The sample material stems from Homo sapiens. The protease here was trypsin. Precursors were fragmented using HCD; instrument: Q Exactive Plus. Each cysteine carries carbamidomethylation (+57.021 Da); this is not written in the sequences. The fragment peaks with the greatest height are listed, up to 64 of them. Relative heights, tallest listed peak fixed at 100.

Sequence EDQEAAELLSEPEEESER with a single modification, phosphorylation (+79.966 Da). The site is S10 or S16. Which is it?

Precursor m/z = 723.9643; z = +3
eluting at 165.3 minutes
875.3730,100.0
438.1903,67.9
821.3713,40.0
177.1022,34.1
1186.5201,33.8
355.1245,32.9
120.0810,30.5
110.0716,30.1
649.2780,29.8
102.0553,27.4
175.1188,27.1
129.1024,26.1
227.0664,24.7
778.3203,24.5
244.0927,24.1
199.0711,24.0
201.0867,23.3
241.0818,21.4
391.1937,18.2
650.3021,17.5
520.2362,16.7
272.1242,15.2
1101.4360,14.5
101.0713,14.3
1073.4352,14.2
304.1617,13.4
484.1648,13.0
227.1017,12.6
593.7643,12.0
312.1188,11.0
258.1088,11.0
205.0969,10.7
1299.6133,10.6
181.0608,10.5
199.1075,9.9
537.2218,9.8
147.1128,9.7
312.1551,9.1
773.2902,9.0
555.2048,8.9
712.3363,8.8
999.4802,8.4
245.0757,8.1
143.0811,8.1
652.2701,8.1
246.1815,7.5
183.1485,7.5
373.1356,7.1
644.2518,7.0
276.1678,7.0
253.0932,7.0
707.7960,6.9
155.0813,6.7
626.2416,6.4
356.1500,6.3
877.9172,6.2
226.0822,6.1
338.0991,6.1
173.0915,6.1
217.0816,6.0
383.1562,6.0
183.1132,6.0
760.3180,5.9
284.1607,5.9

The position is S10, as in EDQEAAELLS(+79.97)EPEEESER. The observation of y7^2+ at 438.1903, y5 at 649.2780 and y7 at 875.3730 is consistent with S10 and inconsistent with S16.

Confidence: 99%
Marked peaks: 101.0713: immonium Q | 102.0553: a1 | 143.0811: internal AA | 173.0915: internal EA-28 | 175.1188: y1 | 199.1075: internal EP-28 | 201.0867: internal EA | 217.0816: a2 | 227.0664: b2-18 | 227.1017: internal EP | 244.0927: internal DQ | 245.0757: b2 | 258.1088: internal QE | 272.1242: internal EAA | 304.1617: y2 | 355.1245: b3-18 | 373.1356: b3 | 391.1937: y3 | 438.1903: y7^2+ | 484.1648: b4-18 | 520.2362: y4 | 537.2218: y9-98^2+ | 555.2048: b5-18 | 593.7643: y10-98^2+ | 626.2416: b6-18 | 644.2518: b6 | 649.2780: y5 | 650.3021: y11-98^2+ | 773.2902: b7 | 778.3203: y6 | 875.3730: y7 | 1073.4352: y9-98 | 1186.5201: y10-98 | 1299.6133: y11-98